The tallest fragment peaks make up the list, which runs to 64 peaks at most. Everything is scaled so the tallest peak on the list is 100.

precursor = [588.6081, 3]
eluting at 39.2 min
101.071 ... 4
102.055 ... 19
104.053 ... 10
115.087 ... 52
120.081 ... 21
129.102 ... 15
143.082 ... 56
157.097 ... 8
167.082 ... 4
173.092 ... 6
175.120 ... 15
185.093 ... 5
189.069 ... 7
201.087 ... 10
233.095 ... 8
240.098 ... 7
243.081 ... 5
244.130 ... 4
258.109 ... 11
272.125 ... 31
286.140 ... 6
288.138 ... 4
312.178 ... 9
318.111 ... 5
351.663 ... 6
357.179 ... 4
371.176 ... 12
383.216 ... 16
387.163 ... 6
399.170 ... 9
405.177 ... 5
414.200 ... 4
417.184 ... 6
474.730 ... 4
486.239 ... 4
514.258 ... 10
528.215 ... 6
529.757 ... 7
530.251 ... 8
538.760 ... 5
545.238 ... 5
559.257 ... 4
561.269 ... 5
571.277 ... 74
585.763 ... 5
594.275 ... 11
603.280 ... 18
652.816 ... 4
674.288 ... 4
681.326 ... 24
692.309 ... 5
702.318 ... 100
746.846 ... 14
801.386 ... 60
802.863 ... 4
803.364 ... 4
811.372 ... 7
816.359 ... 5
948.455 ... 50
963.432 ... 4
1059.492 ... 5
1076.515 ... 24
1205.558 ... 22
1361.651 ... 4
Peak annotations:
101.07 imm. Q
102.06 imm. E
104.05 imm. M
115.09 a2
120.08 imm. F
129.10 internal GV-CO
143.08 b2
157.10 internal GV
173.09 internal AE-CO
175.12 y1
189.07 internal MG
201.09 internal AE
240.10 internal EQ-H2O
244.13 a3
258.11 internal EQ
272.13 b3
286.14 y5(2+)
288.14 internal MGV
312.18 y2
318.11 internal EMG
351.66 y6(2+)
357.18 internal VEQ
383.22 y3
405.18 internal EQF
414.20 internal GVEQ
417.18 internal EMGV
474.73 y8(2+)
514.26 y4
530.25 y9-NH3(2+)
538.76 y9(2+)
559.26 b6
571.28 y5
594.28 y10-H2O(2+)
603.28 y10(2+)
652.82 y11(2+)
681.33 y12(2+)
702.32 y6
746.85 y13(2+)
801.39 y7
802.86 y14-NH3(2+)
803.36 y14-NH3(2+) isotope
811.37 y14(2+)
816.36 b8
948.46 y8
963.43 b9
1059.49 y9-NH3
1076.52 y9
1205.56 y10
1361.65 y12
Interpretation: AAEMGVEQFVMGMAHR - 0.99
Formula: C74H118N22O22S3
Calculated mass: 1762.7953 Da
Protein match: oxoglutarate dehydrogenase (succinyl-transferring) (Celly_1820, F0RC09)
Location: 226-241

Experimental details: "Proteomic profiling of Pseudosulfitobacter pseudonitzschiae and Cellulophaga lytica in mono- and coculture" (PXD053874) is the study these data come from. Organisms in this study: Cellulophaga lytica and Pseudosulfitobacter pseudonitzschiae. Cleavage enzyme: trypsin. The mass spectrometer used was Orbitrap Exploris 480, with HCD as the fragmentation method.